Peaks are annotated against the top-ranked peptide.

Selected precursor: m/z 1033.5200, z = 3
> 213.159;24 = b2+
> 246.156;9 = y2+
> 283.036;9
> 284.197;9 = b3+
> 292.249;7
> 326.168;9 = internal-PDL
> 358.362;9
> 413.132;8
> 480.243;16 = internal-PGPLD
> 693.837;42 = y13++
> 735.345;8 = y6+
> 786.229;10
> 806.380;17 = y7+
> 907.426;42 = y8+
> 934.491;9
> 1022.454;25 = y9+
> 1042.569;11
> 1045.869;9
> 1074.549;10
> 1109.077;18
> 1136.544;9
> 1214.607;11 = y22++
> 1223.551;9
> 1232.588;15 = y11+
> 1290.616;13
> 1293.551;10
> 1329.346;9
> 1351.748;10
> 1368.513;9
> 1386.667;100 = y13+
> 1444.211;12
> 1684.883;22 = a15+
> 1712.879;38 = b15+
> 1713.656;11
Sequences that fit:
1. VLAEEEPDLRVLNYAPGPLDTAMQTEAR - 90%
Chemical formula: C134H216N36O46S
Calculated mass: 3097.5390 Da
Intensity explained: 67%
Cleavages seen: 10 of 27
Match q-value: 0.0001
Organism: Sparus aurata
Precursor neutral mass: 3097.538 Da

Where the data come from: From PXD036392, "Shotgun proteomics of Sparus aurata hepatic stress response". Sample species: Sparus aurata. Liver proteins extracted in urea/thiourea/CHAPS, cleaned up, SP3 digestion with Trypsin/LysC; 500 ng peptides on nanoLC (50 cm C18 EASY-Spray) coupled to Q Exactive, positive-mode DDA top-10 HCD, label-free. Proteins were cut into peptides with trypsin. Acquired on Q Exactive.